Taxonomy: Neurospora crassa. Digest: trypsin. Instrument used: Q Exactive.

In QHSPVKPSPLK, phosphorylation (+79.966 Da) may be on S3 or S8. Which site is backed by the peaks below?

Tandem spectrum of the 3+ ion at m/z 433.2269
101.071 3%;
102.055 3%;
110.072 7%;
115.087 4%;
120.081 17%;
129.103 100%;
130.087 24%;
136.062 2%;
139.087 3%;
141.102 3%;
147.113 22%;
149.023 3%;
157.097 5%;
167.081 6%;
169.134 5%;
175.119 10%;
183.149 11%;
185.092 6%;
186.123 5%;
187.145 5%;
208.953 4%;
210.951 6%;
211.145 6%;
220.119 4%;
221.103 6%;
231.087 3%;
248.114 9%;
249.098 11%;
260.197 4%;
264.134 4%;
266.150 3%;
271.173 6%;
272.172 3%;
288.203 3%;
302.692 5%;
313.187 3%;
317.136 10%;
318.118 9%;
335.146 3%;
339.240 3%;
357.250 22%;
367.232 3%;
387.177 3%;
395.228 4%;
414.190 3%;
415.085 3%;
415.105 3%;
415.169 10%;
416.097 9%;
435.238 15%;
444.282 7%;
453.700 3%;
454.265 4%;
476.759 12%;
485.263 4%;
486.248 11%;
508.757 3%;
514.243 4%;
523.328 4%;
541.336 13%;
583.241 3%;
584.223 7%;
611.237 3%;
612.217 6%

Localization to S3 is in line with y5²⁺ at 271.173, y4 at 444.282 and y5 at 541.336; localization to S8 is not. Position of the modification: S3. Written out: QHS(ph)PVKPSPLK.

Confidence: near certain, 99%
Identified fragments: 101.071 = a1; 110.072 = Imm-H; 129.103 = y1-H2O; 130.087 = y1-NH3; 147.113 = y1; 248.114 = b2-H2O; 249.098 = b2-NH3; 260.197 = y2; 271.173 = y5²⁺; 313.187 = KPS internal; 335.146 = b3-H3PO4; 339.240 = y3-H2O; 357.250 = y3; 395.228 = PSPL internal; 416.097 = b3-NH3; 444.282 = y4; 523.328 = y5-H2O; 541.336 = y5; 611.237 = b5-H2O; 612.217 = b5-NH3